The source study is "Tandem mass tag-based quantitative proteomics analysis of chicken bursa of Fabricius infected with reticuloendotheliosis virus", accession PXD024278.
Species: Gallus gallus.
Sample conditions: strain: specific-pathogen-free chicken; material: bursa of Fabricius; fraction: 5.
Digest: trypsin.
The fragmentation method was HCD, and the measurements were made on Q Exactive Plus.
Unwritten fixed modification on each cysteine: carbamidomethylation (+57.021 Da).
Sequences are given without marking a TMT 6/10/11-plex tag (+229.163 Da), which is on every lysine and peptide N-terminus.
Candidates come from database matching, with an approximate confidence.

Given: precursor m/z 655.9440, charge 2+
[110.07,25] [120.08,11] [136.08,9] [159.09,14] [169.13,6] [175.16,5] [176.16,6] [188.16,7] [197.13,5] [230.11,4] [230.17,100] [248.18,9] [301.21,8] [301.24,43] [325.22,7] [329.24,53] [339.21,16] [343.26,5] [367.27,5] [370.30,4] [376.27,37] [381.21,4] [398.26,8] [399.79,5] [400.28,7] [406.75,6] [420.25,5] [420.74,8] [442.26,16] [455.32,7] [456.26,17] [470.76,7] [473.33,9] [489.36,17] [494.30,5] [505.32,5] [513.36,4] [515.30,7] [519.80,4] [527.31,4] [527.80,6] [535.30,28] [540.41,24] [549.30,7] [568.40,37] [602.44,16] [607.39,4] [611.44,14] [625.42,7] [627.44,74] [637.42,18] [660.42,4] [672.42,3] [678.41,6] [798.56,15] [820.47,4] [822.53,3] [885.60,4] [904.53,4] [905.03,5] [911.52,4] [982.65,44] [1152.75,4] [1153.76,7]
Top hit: VPSPVLIK [high]
Modified residues: only the fixed ones
Precursor mass error: -0.3 ppm
Intensity explained: 40%
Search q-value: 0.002
Organism: Gallus gallus
Observed mass: 1309.873 Da
Residues whose order the peaks leave open: P4-V5
Fragment annotation: 376.27 is y1 +K, 489.36 is y2 +I, 602.44 is y3 +L, 798.56 is y5 +PV, 399.79 is y5 2+, 885.60 is y6 +S, 982.65 is y7 +P, 329.24 is b1 +V, 822.53 is b6, 301.24 is a1, 381.21 is internal PSPV, 494.30 is internal PSPVL, 607.39 is internal PSPVLI, 230.17 is intact tag